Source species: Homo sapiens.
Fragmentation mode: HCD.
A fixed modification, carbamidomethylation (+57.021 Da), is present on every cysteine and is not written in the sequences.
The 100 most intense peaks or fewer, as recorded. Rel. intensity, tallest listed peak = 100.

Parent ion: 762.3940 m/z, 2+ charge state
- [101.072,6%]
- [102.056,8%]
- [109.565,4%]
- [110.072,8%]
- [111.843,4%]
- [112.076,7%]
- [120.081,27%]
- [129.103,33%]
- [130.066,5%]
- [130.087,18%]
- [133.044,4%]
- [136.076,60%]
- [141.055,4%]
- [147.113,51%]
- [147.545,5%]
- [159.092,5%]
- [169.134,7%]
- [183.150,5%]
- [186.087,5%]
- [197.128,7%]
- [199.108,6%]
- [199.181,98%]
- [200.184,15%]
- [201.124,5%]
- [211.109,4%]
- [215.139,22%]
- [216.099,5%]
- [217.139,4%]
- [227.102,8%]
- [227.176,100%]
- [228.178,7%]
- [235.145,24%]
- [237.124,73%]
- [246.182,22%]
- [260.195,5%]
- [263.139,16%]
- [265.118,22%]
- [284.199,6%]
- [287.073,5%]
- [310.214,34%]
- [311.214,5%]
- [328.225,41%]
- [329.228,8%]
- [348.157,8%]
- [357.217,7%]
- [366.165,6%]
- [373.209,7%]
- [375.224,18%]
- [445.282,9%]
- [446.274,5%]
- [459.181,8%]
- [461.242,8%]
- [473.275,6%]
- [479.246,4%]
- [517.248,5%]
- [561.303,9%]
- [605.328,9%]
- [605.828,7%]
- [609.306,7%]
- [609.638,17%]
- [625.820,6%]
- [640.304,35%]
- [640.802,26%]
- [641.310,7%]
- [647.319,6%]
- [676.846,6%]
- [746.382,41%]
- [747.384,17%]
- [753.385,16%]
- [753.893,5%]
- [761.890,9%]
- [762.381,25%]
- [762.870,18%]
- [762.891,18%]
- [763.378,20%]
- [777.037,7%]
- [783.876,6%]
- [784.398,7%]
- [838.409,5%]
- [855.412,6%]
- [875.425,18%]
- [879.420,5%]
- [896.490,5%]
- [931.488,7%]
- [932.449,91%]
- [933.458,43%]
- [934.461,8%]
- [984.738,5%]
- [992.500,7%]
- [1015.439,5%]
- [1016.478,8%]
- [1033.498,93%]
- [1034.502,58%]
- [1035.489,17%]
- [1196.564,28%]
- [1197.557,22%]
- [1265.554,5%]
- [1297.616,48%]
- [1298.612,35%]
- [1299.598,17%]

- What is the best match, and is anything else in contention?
  LLTYTGEGQWEVK
Confidence: 99%

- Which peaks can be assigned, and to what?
  227.18 -> b2, 199.18 -> a2, 1033.50 -> y9, 932.45 -> y8, 237.12 -> TY-CO internal, 136.08 -> imm(Y), 1034.50 -> y9 isotope, 147.11 -> y1, 1297.62 -> y11, 933.46 -> y8 isotope, 746.38 -> y6, 328.23 -> b3, 640.30 -> y11-H2O 2+, 1298.61 -> y11 isotope, 310.21 -> b3-H2O, 129.10 -> y1-H2O, 1196.56 -> y10, 640.80 -> y11-H2O 2+ isotope, 215.14 -> LT internal, 265.12 -> TY internal, 246.18 -> y2, 875.43 -> y7, 130.09 -> y1-NH3, 375.22 -> y3, 747.38 -> y6 isotope, 753.39 -> precursor-H2O 2+, 200.18 -> a2 isotope, 561.30 -> y4, 102.06 -> imm(E), 934.46 -> y8 2nd isotope, 329.23 -> b3 isotope, 1016.48 -> y9-NH3, 348.16 -> TYT-H2O internal, 228.18 -> b2 isotope, 197.13 -> LT-H2O internal, 357.22 -> y3-H2O, 366.17 -> TYT internal, 101.07 -> imm(Q), 473.28 -> b4-H2O, 159.09 -> imm(W), 753.89 -> precursor-H2O 2+ isotope, 517.25 -> y9 2+, 186.09 -> GQ internal, 311.21 -> b3-H2O isotope

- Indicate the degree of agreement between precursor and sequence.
  The error is +4.4 ppm, given a calculated m/z of 762.3907.

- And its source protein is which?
  Protein SEC13 homolog (SEC13, P55735), residues 131 to 143.

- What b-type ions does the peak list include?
  b2 and b3.